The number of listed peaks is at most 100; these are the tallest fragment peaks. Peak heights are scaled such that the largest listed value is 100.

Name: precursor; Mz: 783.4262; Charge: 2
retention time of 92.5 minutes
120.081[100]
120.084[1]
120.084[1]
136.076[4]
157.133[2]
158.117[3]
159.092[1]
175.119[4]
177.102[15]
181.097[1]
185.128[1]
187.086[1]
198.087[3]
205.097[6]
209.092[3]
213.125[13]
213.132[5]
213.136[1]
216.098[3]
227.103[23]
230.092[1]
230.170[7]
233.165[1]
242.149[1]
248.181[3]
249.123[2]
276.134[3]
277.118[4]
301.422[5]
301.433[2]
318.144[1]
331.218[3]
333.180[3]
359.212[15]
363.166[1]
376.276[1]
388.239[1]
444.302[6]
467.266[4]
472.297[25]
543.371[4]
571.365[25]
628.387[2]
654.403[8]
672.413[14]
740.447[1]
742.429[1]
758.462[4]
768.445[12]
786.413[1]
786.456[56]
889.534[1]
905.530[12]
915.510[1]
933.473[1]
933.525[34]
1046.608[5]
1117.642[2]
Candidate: [TMT6plex]-EIVTNFLAGFEP (confidence 0.99)
Modifications: a TMT 6/10/11-plex tag on the N-terminus; Molecular formula: C71[13C]4H113N14[15N]O21; Theoretical neutral mass: 1564.8340 Da; Share of listed intensity explained: 85%; Bonds covered: 8 of 11; Protein match: ATP synthase F(1) complex subunit alpha, mitochondrial (Atp5f1a, Q03265); Position in protein: 542-553; Taxon: Mus musculus
Peak identities:
ion	m/z
b1	359.212
b2	472.297
b3	571.365
b4	672.413
b5	786.456
b6	933.525
b7	1046.608
b8	1117.642
y2-H2O	227.103
b4-H2O	654.403
b5-H2O	768.445
b6-H2O	915.510
a1	331.218
a2	444.302
a3	543.371
a5	758.462
a6	905.530
internal LA-CO	157.133
internal GF-CO	177.102
internal LA	185.128
internal TN-H2O	198.087
internal GF	205.097
internal TN	216.098
internal LAG	242.149
internal FE-CO	249.123
internal AGF	276.134
internal FE	277.118
internal TNF	363.166
Imm-F	120.081
tag ion	230.170

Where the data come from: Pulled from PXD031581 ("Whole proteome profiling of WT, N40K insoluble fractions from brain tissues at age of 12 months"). This one is from Mus musculus. Sample details: run type: fraction series; material: hippocampus; time: 12 months of age; extract: RIPA-insoluble fraction (8 M urea, 2% SDS); tmt mix: wild type and N40K transgenic; fraction: 30. Enzymatic digestion was performed using trypsin. Spectra were acquired by HCD fragmentation; the instrument was Q Exactive HF.